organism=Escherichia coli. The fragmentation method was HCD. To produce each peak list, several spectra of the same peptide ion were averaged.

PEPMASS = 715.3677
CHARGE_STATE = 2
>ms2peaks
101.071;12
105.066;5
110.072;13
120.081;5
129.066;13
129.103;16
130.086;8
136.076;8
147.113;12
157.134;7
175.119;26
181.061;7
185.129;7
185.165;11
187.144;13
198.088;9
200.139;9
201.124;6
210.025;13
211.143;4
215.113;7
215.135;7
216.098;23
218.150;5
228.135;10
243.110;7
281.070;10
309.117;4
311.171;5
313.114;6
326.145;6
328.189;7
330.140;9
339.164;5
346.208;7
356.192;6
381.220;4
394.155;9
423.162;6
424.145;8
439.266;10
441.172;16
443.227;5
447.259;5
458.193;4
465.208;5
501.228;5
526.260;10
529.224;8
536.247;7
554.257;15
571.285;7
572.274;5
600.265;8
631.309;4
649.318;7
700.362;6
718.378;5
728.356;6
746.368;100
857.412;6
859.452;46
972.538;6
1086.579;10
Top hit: GASQNIIPSS[+27.9949]TGAAK, low or GASQNIIPS[+27.9949]STGAAK, low
Localization is not certain.
Source protein: Glyceraldehyde-3-phosphate dehydrogenase A (gapA, P0A9B2)
Explained peaks for the leading candidate: y1 = 147.113 | y2 = 218.150 | y4 = 346.208 | y5 = 447.259 | y7 = 649.318 | y8 = 746.368 | y9 = 859.452 | y10 = 972.538 | y11 = 1086.579 | b2 = 129.066 | b3 = 216.098 | b6 = 571.285 | y1-H2O = 129.103 | y1-NH3 = 130.086 | y2-H2O = 200.139 | y2-NH3 = 201.124 | y7-H2O = 631.309 | y8-H2O = 728.356 | b3-H2O = 198.088 | b4-H2O = 326.145 | b5-NH3 = 441.172 | b6-NH3 = 554.257 | a2 = 101.071 | int IP = 211.143 | int QN-CO = 215.113 | int NI = 228.135 | int QN = 243.110 | int SQN = 330.140 | int QNI = 356.192 | int SQNI = 443.227 | int PSS[+27.9949]TG = 458.193 | int PSS[+27.9949]TGA = 529.224